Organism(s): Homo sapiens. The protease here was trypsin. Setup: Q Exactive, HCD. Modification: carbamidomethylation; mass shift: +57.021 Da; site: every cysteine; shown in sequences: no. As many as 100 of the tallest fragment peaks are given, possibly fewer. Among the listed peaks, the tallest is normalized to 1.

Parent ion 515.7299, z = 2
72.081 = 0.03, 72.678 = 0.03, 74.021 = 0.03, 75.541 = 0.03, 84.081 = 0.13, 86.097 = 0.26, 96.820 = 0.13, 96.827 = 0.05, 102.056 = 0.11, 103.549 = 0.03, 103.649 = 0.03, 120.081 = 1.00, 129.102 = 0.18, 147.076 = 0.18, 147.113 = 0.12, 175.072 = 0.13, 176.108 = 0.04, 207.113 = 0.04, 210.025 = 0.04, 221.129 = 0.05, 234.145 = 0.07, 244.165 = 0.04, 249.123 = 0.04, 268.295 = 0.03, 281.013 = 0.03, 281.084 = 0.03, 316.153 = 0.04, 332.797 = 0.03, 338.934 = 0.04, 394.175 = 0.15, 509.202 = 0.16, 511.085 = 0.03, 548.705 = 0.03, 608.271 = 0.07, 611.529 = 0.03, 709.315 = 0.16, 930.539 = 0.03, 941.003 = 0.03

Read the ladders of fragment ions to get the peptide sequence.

Precursor record: m/z 515.7299 | charge 2+ | neutral mass 1029.445 Da.

Take water plus a proton (19.018) as the start and read the y series from the C-terminus:
y1 147.113: +128.095 = K
y2 234.145: +87.032 = S
y3 394.175: +160.030 = C(+57.02)
y4 509.202: +115.027 = D
y5 608.271: +99.069 = V
y6 709.315: +101.044 = T
From: last y ion; to: whole peptide (MH+); difference: 321.14 = a gap that this step does not resolve

Result: (321.14 Da)TVDCSK, incomplete where a mass is shown.

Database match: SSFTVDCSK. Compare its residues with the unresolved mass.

The gap of 321.14 is SSF, calculated 321.132.
Whole peptide: calculated 1029.444 Da, measured 1029.445.

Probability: 99%
Ions assigned: 147.113 y1 | 234.145 y2 | 394.175 y3 | 509.202 y4 | 608.271 y5 | 709.315 y6 | 175.072 b2 | 129.102 y1-H2O | 147.076 a2 | 221.129 internal FT-CO | 249.123 internal FT | 316.153 internal TVD | 72.081 imm. V | 84.081 imm. K-NH3 | 120.081 imm. F